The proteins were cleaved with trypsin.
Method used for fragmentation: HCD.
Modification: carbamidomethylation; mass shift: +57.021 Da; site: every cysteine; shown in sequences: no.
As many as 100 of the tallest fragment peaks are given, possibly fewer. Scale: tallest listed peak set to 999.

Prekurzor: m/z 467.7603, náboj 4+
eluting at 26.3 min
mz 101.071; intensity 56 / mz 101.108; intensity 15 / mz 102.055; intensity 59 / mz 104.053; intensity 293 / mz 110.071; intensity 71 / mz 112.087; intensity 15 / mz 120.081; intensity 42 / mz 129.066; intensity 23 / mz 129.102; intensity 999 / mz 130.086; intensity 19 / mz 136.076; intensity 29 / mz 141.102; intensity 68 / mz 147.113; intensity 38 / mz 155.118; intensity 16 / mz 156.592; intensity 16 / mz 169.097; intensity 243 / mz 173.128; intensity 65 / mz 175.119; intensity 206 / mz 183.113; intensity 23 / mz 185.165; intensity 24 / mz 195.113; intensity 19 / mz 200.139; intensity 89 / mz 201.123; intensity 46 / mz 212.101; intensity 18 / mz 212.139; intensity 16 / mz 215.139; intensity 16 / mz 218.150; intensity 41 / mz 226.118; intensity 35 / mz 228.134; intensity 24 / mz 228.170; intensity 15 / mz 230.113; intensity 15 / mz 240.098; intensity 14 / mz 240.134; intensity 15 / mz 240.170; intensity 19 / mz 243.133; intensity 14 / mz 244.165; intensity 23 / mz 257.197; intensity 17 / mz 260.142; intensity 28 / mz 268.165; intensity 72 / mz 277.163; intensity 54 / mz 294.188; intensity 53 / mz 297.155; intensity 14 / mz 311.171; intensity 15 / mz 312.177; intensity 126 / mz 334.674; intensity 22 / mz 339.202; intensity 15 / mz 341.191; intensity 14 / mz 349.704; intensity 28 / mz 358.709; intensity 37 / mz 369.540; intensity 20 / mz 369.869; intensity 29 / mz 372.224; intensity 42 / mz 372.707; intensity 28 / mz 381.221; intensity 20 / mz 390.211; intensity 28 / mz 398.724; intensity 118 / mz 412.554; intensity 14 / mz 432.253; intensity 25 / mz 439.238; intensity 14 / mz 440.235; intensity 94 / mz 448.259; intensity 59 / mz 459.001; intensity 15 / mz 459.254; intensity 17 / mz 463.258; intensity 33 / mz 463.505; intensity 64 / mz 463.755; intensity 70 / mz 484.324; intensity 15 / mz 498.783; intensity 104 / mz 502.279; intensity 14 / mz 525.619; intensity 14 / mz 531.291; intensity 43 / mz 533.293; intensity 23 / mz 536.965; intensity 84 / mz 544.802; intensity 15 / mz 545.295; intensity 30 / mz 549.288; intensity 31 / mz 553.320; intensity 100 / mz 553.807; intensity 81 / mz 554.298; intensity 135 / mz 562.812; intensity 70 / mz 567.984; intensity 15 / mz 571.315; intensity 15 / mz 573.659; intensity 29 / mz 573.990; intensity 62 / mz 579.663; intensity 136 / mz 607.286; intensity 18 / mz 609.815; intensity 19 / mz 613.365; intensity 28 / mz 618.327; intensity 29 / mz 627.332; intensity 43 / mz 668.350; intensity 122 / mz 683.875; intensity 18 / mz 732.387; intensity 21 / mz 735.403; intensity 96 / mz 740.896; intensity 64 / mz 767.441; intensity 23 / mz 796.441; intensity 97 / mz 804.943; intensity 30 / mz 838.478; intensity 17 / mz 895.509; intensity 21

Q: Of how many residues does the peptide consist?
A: 15 amino acid residues.

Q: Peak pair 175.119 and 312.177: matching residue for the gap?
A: Subtraction gives 137.058, which matches the residue mass of histidine (H) (137.059).

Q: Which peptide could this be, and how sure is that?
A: MKKNLEQTVKDLQHR
Confidence: very strong
Could also be: none

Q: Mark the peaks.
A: Imm-Q at 101.071 | Imm-K at 101.108 | Imm-E at 102.055 | Imm-M at 104.053 | Imm-H at 110.071 | Imm-R-NH3 at 112.087 | b3+++ at 130.086 | y2++ at 156.592 | TV-CO internal at 173.128 | y1 at 175.119 | TV-H2O internal at 183.113 | NL-CO internal at 200.139 | TV internal at 201.123 | QT-H2O internal at 212.101 | NL internal at 228.134 | VK internal at 228.170 | QT internal at 230.113 | b4-NH3++ at 243.133 | KK internal at 257.197 | b2 at 260.142 | y4++ at 277.163 | y2 at 312.177 | y5++ at 334.674 | b6++ at 372.707 | y6-NH3++ at 390.211 | y6++ at 398.724 | b11+++ at 439.238 | y3 at 440.235 | y7++ at 448.259 | p-H2O++++ at 463.258 | p-NH3++++ at 463.505 | p-NH3++++ 13C at 463.755 | KKNL internal at 484.324 | y8++ at 498.783 | b4 at 502.279 | y13+++ at 536.965 | y4 at 553.320 | y9-H2O++ at 553.807 | y9-NH3++ at 554.298 | y9++ at 562.812 | y14+++ at 579.663 | y10-H2O++ at 618.327 | y10++ at 627.332 | y5 at 668.350 | y11++ at 683.875 | y12-NH3++ at 732.387 | y12++ at 740.896 | y6 at 796.441 | y13++ at 804.943 | y7 at 895.509